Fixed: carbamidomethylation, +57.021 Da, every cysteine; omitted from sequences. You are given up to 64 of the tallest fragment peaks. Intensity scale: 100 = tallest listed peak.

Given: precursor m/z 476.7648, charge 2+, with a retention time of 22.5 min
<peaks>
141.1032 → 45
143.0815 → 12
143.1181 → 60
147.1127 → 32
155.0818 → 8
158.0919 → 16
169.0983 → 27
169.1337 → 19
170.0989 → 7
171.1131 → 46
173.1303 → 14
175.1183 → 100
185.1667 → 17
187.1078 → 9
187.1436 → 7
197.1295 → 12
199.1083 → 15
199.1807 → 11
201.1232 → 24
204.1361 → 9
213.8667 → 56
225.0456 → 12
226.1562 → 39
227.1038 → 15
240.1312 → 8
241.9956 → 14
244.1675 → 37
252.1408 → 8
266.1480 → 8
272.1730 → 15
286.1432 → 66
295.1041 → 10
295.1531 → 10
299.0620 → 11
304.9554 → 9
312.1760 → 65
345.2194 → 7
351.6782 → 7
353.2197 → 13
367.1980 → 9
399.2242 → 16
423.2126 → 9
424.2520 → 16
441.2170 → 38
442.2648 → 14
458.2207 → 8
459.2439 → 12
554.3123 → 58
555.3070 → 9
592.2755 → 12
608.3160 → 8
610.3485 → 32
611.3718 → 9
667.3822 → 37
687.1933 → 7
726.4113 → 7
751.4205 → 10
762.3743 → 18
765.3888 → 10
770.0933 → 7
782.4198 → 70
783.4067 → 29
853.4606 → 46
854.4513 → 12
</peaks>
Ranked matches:
1. VADLIEHR (0.99)
Modified residues: none; Elemental formula: C41H69N13O13; Share of listed intensity explained: 46%; Backbone bonds with an ion: 7 of 7; From protein: Uncharacterized ABC transporter ATP-binding protein Rv2564 (Rv2564, P9WQI5); Protein positions: 318-325; Measured neutral mass: 951.515 Da
Peaks accounted for:
175.1183 → y1+
312.1760 → y2+
441.2170 → y3+
554.3123 → y4+
667.3822 → y5+
782.4198 → y6+
853.4606 → y7+
171.1131 → b2+
286.1432 → b3+
399.2242 → b4+
158.0919 → y1-NH3+
295.1531 → y2-NH3+
423.2126 → y3-H2O+
765.3888 → y6-NH3+
143.1181 → a2+

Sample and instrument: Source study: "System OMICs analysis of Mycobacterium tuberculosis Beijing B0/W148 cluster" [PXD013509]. This one is from Mycobacterium tuberculosis. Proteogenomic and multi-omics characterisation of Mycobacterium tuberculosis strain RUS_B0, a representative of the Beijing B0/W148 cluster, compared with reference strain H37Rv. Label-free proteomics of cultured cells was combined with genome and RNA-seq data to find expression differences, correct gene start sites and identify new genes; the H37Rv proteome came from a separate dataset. Cells grown statically in Middlebrook 7H9 with OADC, bead-beating lysis, SDS/DTT, 1D SDS-PAGE, in-gel trypsin digestion (fractionated or total load), C18 cleanup; nano-LC C18 with Q Exactive HF, data-dependent top-25 HCD. The digesting enzyme was trypsin.